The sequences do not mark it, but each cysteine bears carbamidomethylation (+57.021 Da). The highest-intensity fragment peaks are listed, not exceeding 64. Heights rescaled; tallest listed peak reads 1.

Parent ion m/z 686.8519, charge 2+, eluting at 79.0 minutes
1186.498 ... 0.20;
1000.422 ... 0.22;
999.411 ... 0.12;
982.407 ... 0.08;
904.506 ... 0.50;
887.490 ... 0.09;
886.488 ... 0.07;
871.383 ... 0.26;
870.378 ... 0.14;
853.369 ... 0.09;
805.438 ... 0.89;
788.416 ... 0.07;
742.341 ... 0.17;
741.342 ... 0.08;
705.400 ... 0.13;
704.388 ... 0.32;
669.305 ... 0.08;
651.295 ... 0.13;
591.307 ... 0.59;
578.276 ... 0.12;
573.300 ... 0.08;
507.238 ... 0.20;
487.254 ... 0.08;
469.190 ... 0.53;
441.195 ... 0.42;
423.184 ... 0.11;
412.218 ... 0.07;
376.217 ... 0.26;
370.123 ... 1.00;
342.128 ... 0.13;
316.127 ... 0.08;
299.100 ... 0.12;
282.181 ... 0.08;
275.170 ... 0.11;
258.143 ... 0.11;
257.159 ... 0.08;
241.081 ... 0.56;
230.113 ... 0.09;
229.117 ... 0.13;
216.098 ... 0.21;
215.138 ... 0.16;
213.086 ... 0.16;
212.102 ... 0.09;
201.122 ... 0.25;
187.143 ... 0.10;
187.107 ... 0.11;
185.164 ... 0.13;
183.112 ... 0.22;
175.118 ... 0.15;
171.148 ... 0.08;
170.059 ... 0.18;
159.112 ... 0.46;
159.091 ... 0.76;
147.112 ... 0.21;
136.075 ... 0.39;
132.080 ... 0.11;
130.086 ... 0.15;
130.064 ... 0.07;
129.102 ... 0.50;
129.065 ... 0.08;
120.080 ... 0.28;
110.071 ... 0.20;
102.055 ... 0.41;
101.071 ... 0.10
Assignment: (pyro)-QEEVVTLSQTQK
Reliability: 99%
Cleavages seen: 9 of 11
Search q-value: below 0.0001
Assigned peaks: 147.112 y1+, 275.170 y2+, 376.217 y3+, 591.307 y5+, 704.388 y6+, 805.438 y7+, 904.506 y8+, 241.081 b2+, 370.123 b3+, 469.190 b4+, 669.305 b6+, 129.102 y1-H2O+, 130.086 y1-NH3+, 257.159 y2-H2O+, 258.143 y2-NH3+, 573.300 y5-H2O+, 788.416 y7-NH3+, 886.488 y8-H2O+, 651.295 b6-H2O+, 213.086 a2+, 342.128 a3+, 441.195 a4+, 183.112 int. VT-H2O, 187.143 int. TL-CO, 201.122 int. VT, 212.102 int. QT-H2O, 215.138 int. TL, 216.098 int. SQ, 229.117 int. EV, 230.113 int. QT, 101.071 immonium Q, 102.055 immonium E

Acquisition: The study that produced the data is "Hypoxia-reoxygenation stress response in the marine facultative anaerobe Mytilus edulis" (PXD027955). The origin of the sample is Mytilus edulis. The sample: material: digestive gland mitochondria; extract: phosphoprotein enrichment; treatment: normoxic control. Digestion: trypsin. Analysis was carried out on Q Exactive.